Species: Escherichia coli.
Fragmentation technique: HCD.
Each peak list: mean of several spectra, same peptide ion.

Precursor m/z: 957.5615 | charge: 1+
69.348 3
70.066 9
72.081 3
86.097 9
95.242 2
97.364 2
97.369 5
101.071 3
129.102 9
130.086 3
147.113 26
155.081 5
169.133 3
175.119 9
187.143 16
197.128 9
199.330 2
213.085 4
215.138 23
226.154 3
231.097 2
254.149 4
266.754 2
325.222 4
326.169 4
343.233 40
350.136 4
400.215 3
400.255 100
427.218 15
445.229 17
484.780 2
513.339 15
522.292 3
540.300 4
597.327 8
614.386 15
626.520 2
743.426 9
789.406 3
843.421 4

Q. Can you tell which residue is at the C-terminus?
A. K = lysine.

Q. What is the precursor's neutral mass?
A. Using (m/z − 1.00728) × 1, the mass is 956.554 Da.

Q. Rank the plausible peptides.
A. TIETIGPVK, 99%

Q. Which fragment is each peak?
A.
immonium P	70.066
immonium V	72.081
immonium L/I	86.097
y1-H2O	129.102
y1	147.113
internal GP	155.081
internal PV-CO	169.133
a2	187.143
internal PV	197.128
internal ET-H2O	213.085
b2	215.138
internal ET	231.097
internal GPV	254.149
y3-H2O	325.222
y3	343.233
y4	400.255
b4-H2O	427.218
b4	445.229
y5	513.339
b5-H2O	540.300
b6-H2O	597.327
y6	614.386
y7	743.426